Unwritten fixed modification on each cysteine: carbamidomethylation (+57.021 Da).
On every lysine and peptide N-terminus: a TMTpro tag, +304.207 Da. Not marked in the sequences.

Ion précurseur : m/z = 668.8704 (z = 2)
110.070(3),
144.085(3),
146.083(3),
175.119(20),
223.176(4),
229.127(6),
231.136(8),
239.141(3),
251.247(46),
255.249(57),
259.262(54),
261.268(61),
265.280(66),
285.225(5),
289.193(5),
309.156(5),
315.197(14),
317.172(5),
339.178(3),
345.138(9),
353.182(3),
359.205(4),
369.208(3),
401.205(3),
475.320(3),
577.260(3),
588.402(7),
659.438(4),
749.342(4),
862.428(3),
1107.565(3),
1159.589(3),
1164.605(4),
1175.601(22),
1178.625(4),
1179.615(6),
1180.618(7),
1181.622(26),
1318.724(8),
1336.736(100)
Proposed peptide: GLLATASEDR
Reliability: 0.90
Formula: C50[13C]7H98N14[15N]2O20
Monoisotopic mass: 1335.7319 Da
Error: -4.2 ppm
Share of listed intensity explained: 24%
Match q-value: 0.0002
Measured neutral mass: 1335.726 Da
What each peak is:
* 175.12 = y1
* 475.32 = b2
* 577.26 = y5
* 588.40 = b3
* 659.44 = b4
* 749.34 = y7
* 862.43 = y8
* 1336.74 = precursor

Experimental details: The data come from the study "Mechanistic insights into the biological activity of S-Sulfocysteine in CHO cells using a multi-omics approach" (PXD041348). Species: Cricetulus griseus. The proteins had been digested by trypsin. The mass spectrometer was timsTOF Pro.